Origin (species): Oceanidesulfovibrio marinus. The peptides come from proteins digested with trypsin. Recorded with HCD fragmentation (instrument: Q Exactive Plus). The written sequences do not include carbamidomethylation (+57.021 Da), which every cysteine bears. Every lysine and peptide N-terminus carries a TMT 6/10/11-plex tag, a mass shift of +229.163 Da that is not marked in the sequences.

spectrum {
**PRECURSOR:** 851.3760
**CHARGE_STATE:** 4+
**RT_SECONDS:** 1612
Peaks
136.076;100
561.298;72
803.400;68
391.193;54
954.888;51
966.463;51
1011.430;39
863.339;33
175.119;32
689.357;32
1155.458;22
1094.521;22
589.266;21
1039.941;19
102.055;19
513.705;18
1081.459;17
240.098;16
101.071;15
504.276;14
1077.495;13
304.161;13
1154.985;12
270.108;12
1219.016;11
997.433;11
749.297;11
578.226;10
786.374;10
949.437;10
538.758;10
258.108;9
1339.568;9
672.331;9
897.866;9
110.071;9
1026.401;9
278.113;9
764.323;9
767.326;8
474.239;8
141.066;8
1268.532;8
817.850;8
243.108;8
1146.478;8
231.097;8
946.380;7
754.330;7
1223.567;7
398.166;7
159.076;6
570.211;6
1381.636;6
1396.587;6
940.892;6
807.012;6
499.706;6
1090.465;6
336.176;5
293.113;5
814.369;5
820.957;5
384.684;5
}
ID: EN[Deamidated]DCNYELAGHTCNIGTEQYNQGLSER
Reliability: 98%
Modifications: deamidation on N2; Molecular formula: C136[13C]4H213N40[15N]O54S2; Share of listed intensity explained: 87%; Bonds covered: 24 of 26; Source protein: OmpA-like domain-containing protein (DQK91_12675, A0A6P1ZG84); Organism: Oceanidesulfovibrio marinus
Assignments: 175.119 = y1; 304.161 = y2; 391.193 = y3; 504.276 = y4; 561.298 = y5; 689.357 = y6; 803.400 = y7; 966.463 = y8; 1094.521 = y9; 1223.567 = y10; 1381.636 = y12; 474.239 = b2; 589.266 = b3; 749.297 = b4; 863.339 = b5; 1026.401 = b6; 1268.532 = b8; 1339.568 = b9; 1396.587 = b10; 767.326 = b11^2; 817.850 = b12^2; 897.866 = b13^2; 954.888 = b14^2; 1011.430 = b15^2; 1039.941 = b16^2; 1090.465 = b17^2; 1154.985 = b18^2; 1219.016 = b19^2; 672.331 = y6-NH3; 336.176 = y6-H2O^2; 786.374 = y7-NH3; 949.437 = y8-NH3; 1077.495 = y9-NH3; 538.758 = y9-H2O^2; 946.380 = b14-NH3^2; 1081.459 = b17-H2O^2; 1146.478 = b18-NH3^2; 141.066 = int. GT-H2O; 159.076 = int. GT; 231.097 = int. TE; 240.098 = int. EQ-H2O; 243.108 = int. NQ; 258.108 = int. EQ; 278.113 = int. NY; 293.113 = int. YE; 101.071 = immonium Q; 102.055 = immonium E; 110.071 = immonium H; 136.076 = immonium Y